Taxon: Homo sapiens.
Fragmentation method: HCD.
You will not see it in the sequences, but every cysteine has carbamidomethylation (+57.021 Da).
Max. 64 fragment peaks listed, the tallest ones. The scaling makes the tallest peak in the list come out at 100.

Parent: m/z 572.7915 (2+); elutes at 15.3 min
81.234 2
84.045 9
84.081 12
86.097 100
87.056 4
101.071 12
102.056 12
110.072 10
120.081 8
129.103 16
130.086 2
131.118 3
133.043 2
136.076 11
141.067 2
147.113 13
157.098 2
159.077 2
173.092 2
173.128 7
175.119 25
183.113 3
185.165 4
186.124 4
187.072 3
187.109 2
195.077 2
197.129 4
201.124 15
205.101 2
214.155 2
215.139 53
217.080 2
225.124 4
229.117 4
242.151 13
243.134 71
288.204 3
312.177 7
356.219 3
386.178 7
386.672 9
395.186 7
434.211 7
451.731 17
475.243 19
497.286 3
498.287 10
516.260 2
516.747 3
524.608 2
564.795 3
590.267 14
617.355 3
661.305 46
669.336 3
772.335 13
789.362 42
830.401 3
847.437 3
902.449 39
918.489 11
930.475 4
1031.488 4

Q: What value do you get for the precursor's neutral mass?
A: 1143.568 Da, where the mass equals 2 times (m/z − 1.00728).

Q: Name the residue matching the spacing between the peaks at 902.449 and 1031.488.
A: The difference is 129.039, which corresponds to glutamate (E), residue mass 129.043.

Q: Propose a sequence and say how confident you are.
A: LEIQADYHR [0.99]

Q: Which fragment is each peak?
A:
imm. L/I 86.10
b2 243.13
a2 215.14
y5 661.31
y6 789.36
y7 902.45
y1 175.12
y3 475.24
y7 2+ 451.73
y4 590.27
y6-NH3 772.34
internal IQ 242.15
imm. E 102.06
imm. Q 101.07
imm. Y 136.08
imm. H 110.07
imm. E-H2O 84.05
y6-NH3 2+ 386.67
y2 312.18
y6 2+ 395.19
y6-H2O 2+ 386.18
b2-H2O 225.12
y8 1031.49
b3 356.22
internal AD 187.07
internal AD-CO 159.08
internal IQ-CO 214.16

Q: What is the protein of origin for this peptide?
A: Bargin (BARGIN, Q6ZT62), residues 239 to 247 (not unique: other genes encoding it, 1).

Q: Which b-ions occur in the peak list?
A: b2 and b3.

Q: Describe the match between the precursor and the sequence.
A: +1.0 ppm, based on a calculated m/z of 572.7909.

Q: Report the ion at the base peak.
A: Ion imm. L/I is the peak at m/z 86.097: the immonium ion of leucine or isoleucine.